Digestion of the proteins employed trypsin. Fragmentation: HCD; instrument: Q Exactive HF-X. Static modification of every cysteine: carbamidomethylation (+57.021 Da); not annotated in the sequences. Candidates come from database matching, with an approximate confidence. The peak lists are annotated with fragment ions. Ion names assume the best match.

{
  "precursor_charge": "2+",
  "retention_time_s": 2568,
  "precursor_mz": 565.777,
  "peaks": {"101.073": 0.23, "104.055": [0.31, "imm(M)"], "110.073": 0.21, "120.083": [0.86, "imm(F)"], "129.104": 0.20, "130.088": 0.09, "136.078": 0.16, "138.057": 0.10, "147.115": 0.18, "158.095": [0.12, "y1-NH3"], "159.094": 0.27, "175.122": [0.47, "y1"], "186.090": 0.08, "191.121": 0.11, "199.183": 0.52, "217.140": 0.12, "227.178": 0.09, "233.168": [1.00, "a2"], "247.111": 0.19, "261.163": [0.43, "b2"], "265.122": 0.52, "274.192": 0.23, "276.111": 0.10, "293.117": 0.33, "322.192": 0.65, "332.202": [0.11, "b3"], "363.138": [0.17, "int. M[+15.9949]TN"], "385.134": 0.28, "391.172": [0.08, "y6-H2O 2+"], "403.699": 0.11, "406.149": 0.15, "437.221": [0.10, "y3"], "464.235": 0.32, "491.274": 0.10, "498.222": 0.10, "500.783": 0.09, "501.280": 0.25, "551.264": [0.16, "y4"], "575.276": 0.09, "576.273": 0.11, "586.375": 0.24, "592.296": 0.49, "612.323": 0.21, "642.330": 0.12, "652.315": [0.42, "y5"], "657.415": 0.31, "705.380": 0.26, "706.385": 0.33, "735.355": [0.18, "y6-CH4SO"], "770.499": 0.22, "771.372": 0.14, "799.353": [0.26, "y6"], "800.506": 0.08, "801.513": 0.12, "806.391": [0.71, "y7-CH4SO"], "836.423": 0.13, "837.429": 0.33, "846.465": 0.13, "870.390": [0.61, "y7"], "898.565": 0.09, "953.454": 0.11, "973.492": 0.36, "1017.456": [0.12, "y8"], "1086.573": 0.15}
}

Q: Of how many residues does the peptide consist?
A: It contains 9 residues.

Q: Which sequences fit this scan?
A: LFAM[+15.9949]TNFDR (99%)
Apparently also in the isolation window: EYMIQSMAR (2+), giving b2 (293.117), y4 (464.235), y5 (592.296), y6 (705.380), y7 (836.423)